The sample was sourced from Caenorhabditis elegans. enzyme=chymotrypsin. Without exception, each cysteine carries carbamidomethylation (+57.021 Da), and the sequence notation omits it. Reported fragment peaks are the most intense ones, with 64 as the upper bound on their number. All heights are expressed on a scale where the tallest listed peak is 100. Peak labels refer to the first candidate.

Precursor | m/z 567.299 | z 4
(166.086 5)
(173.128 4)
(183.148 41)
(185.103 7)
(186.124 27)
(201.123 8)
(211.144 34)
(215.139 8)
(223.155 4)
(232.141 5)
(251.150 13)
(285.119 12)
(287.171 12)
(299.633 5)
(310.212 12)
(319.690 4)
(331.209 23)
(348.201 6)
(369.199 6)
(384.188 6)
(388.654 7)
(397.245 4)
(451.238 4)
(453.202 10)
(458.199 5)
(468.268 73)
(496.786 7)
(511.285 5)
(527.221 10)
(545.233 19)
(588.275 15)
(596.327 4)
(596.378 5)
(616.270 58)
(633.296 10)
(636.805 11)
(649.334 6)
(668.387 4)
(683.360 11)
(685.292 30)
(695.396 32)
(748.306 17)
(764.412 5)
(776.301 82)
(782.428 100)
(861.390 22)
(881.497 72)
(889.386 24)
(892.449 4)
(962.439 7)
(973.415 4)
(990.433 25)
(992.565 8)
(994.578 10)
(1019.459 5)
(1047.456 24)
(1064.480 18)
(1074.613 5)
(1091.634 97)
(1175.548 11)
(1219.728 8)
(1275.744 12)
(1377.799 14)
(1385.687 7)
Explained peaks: y3 331.21, y4 468.27, y6²⁺ 319.69, y7 695.40, y7²⁺ 348.20, y8 782.43, y9 881.50, y10 994.58, y11 1091.63, y12 1219.73, y14 1377.80, b4 458.20, b5 545.23, b6 616.27, b7 776.30, b7²⁺ 388.65, b8 889.39, b9 990.43, b10 1047.46, b11 1175.55, b11²⁺ 588.28, b12²⁺ 636.81, b13 1385.69, y4-NH3 451.24, y8-H2O 764.41, y11-NH3 1074.61, b5-H2O 527.22, b6-H2O²⁺ 299.63, a7 748.31, a8 861.39, a9 962.44, a10 1019.46, PI-CO internal 183.15, GK internal 186.12, PI internal 211.14, IT internal 215.14, IH-CO internal 223.16, IH internal 251.15, TGK internal 287.17, PIV internal 310.21, PIVS internal 397.25, PIVSGG internal 511.29
Top candidate: DRDASACITGKPIVSGGIHGRV
Reliability: very strong, 99%
Calculated mass: 2265.1648 Da | Intensity explained: 84% | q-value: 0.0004 | From protein: Glutamate dehydrogenase (gdh-1, Q23621) | Taxon: Caenorhabditis elegans | Precursor neutral mass: 2265.167 Da | Termini: one end was not made by the enzyme